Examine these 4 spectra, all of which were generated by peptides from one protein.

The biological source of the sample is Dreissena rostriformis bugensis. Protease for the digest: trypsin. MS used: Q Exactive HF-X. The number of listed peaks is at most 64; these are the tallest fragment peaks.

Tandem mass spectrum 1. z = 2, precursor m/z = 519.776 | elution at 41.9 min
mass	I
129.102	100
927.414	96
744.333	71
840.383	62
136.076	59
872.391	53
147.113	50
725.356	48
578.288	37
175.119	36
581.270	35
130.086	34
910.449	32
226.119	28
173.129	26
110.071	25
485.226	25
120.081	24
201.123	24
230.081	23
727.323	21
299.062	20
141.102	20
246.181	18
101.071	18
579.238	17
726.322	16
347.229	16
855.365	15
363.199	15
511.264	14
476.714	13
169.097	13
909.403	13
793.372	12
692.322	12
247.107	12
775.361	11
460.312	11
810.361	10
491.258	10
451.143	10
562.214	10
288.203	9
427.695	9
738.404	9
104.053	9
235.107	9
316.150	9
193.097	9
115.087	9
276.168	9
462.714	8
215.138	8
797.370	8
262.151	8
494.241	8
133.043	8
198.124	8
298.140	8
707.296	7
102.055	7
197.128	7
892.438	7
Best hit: KGDYDITVK
Probability correct: 99%
Runners-up: n/a
Annotated peaks:
* 129.102 = y1-H2O
* 136.076 = immonium Y
* 147.113 = y1
* 130.086 = y1-NH3
* 910.449 = y8
* 246.181 = y2
* 579.238 = b5
* 347.229 = y3
* 511.264 = precursor-NH3 2+
* 169.097 = b2-NH3
* 793.372 = b7
* 692.322 = b6
* 775.361 = b7-H2O
* 460.312 = y4
* 451.143 = internal GDYD
* 562.214 = b5-NH3
* 738.404 = y6
* 892.438 = b8
Further peaks fit a co-eluting peptide: APQYSMTSR, 2+, precursor 520.74. Ions: y1 175.119, y2 262.151, y3 363.199, y4 494.241, y5 581.270, y6 744.333, y7 872.391

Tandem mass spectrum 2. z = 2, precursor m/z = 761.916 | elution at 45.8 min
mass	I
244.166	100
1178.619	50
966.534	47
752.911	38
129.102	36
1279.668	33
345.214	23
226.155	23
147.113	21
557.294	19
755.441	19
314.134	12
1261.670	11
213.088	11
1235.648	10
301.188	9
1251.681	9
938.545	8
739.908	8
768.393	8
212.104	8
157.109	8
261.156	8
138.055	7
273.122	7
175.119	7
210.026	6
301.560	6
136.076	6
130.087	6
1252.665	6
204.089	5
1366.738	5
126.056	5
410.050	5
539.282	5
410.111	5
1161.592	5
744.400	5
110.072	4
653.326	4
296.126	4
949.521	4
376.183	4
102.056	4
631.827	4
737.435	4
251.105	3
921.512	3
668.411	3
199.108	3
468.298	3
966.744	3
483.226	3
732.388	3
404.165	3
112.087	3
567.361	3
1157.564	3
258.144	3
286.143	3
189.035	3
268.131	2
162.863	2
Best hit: RPITVTSPNPDTPK
Probability correct: 99%
Runners-up: n/a
Annotated peaks:
* 244.166 = y2
* 1178.619 = b11
* 966.534 = b9
* 752.911 = precursor-H2O 2+
* 129.102 = y1-H2O
* 1279.668 = b12
* 345.214 = y3
* 226.155 = y2-H2O
* 147.113 = y1
* 557.294 = y5
* 755.441 = b7
* 314.134 = internal PDT
* 213.088 = internal PD
* 938.545 = a9
* 768.393 = y7
* 212.104 = internal PN
* 130.087 = y1-NH3
* 539.282 = y5-H2O
* 1161.592 = b11-NH3
* 653.326 = y6-H2O
* 296.126 = internal PDT-H2O
* 949.521 = b9-NH3
* 376.183 = y7-NH3 2+
* 631.827 = b12-NH3 2+
* 737.435 = b7-H2O
* 668.411 = b6
* 199.108 = internal TP
* 468.298 = b4
* 112.087 = immonium R-NH3
* 567.361 = b5
* 286.143 = internal TSP
* 268.131 = internal TSP-H2O

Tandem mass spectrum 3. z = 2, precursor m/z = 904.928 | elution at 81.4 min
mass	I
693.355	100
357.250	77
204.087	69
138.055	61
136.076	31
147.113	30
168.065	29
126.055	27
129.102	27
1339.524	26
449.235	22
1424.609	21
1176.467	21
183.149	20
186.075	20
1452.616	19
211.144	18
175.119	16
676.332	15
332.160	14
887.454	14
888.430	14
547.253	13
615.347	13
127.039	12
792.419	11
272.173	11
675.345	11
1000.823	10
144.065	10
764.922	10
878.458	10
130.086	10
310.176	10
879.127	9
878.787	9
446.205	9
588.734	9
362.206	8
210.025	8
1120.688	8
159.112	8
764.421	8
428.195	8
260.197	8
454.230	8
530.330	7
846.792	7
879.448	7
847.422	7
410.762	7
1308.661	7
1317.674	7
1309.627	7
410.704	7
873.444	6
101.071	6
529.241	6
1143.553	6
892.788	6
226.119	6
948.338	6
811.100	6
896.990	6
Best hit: DNRDGTC[+57.0215]EVEYIPIK
Probability correct: 99%
Runners-up: n/a
Annotated peaks:
* 357.250 = y3
* 136.076 = immonium Y
* 147.113 = y1
* 129.102 = y1-H2O
* 1339.524 = b11
* 1424.609 = a12
* 1176.467 = b10
* 1452.616 = b12
* 130.086 = y1-NH3
* 588.734 = b10 2+
* 260.197 = y2
* 847.422 = y14 2+
* 1308.661 = y11
* 948.338 = b8

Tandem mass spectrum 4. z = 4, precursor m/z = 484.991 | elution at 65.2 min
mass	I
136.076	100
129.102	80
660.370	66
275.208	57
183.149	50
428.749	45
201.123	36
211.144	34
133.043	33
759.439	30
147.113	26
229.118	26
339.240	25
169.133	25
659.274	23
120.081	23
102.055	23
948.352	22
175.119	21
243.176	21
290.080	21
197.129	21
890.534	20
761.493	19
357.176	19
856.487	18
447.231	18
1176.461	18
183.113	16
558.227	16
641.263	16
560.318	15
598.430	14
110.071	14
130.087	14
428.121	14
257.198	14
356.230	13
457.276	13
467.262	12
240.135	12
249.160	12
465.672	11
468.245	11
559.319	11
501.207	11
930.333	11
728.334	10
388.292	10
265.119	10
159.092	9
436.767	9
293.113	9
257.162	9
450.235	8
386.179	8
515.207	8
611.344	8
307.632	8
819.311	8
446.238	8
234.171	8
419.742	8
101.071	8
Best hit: DNRDGTC[+57.0215]EVEYIPIKK
Probability correct: 99%
Runners-up: n/a
Annotated peaks:
* 136.076 = immonium Y
* 129.102 = y1-H2O
* 275.208 = y2
* 133.043 = immonium C(cam)
* 147.113 = y1
* 339.240 = internal PIK
* 659.274 = b6
* 102.055 = immonium E
* 948.352 = b8
* 243.176 = y4 2+
* 890.534 = y7
* 761.493 = y6
* 1176.461 = b10
* 558.227 = b5
* 641.263 = b6-H2O
* 598.430 = y5
* 130.087 = y1-NH3
* 257.198 = y2-H2O
* 465.672 = b8-H2O 2+
* 501.207 = b4
* 930.333 = b8-H2O
* 388.292 = y3
* 436.767 = y7-H2O 2+
* 386.179 = b3
* 515.207 = b9-H2O 2+
* 819.311 = b7

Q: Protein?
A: Uncharacterized protein (DPMN_118122, A0A9D4JN80, Dreissena polymorpha).